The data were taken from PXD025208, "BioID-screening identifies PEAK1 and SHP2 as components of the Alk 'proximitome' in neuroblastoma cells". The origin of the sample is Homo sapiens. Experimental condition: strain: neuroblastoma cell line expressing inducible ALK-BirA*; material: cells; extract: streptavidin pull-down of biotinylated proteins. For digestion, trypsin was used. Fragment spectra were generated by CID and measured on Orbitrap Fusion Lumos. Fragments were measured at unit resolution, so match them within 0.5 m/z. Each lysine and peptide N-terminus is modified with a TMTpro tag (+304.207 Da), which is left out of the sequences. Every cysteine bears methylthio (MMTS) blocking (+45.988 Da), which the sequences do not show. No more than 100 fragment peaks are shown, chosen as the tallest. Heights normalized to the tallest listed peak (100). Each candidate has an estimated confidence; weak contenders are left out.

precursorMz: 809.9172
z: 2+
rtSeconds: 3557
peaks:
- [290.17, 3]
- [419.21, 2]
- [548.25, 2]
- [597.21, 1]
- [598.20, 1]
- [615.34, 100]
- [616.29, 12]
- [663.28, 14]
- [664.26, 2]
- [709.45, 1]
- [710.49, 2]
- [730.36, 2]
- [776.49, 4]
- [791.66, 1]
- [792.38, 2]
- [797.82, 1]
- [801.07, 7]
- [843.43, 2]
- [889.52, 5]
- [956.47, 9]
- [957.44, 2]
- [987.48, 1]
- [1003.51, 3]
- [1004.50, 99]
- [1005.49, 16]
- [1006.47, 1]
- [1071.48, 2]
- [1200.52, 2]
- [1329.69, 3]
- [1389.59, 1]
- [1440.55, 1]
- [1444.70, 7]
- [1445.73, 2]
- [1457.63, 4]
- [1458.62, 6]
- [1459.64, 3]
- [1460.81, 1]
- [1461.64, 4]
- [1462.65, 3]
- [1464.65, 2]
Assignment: NEDIIDPVEDR (near certain)
Formula: C62[13C]7H112N16[15N]2O26
Precursor mass error: +1.7 ppm
Bond coverage: 8 of 10
Species: Homo sapiens
Observed mass: 1617.820 Da
Fragment assignments:
| m/z | ion |
|---|---|
| 290.17 | y2 |
| 548.25 | b2 |
| 615.34 | y5 |
| 616.29 | y5 M+1 |
| 663.28 | b3 |
| 664.26 | b3 M+1 |
| 776.49 | b4 |
| 801.07 | precursor-H2O++ |
| 889.52 | b5 |
| 956.47 | y8 |
| 957.44 | y8 M+1 |
| 987.48 | b6-NH3 |
| 1004.50 | b6 |
| 1005.49 | b6 M+1 |
| 1200.52 | y10 |
| 1329.69 | b9 |
| 1444.70 | b10 |
| 1445.73 | b10 M+1 |